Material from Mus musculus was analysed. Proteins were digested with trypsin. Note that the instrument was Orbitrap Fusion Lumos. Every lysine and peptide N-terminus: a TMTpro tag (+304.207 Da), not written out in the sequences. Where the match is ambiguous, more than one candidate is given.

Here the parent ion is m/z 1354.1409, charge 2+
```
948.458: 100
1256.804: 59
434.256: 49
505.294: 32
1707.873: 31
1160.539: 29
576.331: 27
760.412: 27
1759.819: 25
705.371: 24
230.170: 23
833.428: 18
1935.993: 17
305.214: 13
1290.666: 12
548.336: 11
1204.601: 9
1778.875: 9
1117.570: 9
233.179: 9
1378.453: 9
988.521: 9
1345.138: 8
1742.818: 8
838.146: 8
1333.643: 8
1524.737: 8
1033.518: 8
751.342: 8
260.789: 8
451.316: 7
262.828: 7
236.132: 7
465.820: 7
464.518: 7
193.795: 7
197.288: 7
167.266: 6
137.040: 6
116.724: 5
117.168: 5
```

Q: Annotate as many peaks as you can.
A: y13 1759.82 | b1 434.26 | b2 505.29 | b3 576.33 | b4 705.37 | b5 833.43 | b6 948.46 | b8 1160.54 | b10 1707.87 | b12 1935.99 | a3 548.34 | prec-H2O 2+ 1345.14 | int DPDK 760.41 | int PDKDID 988.52 | whole tag 305.21

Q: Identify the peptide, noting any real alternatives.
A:
- EAAEQDPDKDIDESESSSF (confidence 99%)

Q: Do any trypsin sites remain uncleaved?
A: The missed-cleavage count is 1, with no cut after K9.

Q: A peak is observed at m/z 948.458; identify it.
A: The signal at m/z 948.458 corresponds to b6, namely the first 6 residues (EAAEQD), charge 1+.